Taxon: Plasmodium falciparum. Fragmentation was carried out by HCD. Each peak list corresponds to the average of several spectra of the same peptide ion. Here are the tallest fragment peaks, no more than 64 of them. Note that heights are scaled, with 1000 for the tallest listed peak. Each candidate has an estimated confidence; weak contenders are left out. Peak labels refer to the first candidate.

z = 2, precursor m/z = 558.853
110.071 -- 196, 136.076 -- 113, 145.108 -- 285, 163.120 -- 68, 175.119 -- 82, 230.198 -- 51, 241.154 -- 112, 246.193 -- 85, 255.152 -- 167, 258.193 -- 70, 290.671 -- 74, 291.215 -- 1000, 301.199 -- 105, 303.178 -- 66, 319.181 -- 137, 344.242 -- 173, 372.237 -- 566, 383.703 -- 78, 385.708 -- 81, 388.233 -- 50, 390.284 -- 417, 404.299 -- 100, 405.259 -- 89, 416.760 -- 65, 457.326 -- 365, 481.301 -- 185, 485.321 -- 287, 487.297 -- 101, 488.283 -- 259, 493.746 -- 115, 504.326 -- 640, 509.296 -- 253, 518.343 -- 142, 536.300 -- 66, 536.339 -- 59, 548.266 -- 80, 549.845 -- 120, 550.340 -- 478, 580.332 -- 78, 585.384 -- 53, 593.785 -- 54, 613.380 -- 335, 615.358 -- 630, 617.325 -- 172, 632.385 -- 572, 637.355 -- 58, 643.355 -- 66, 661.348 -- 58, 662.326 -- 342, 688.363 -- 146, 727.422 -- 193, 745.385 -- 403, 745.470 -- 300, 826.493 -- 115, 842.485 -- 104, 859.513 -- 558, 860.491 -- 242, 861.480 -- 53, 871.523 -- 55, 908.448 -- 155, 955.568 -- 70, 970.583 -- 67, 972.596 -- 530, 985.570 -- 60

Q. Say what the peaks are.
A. y1 +K[iTRAQ4plex] (291.215) | y2 +V (390.284) | y3 +N (504.326) | y4 +Q (632.385) | y5 +I (745.470) | y6 +N (859.513) | b1 +[iTRAQ4plex]-L (258.193) | b2 +N (372.237) | b3 +I (485.321) | b4 +Q (613.380) | b5 +N (727.422) | b6 +V (826.493) | y3-NH3 (487.297) | y4-NH3 (615.358) | y6-NH3 (842.485) | a1 (230.198) | a2 (344.242) | a3 (457.326) | a4 (585.384) | precursor-H2O++ (549.845) | precursor-NH3++ (550.340) | intact tag (145.108)

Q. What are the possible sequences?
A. [iTRAQ4plex]-LNIQNVK[iTRAQ4plex]
Match confidence: very strong
Next best: none

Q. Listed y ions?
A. y1, y2, y3, y4, y5 and y6.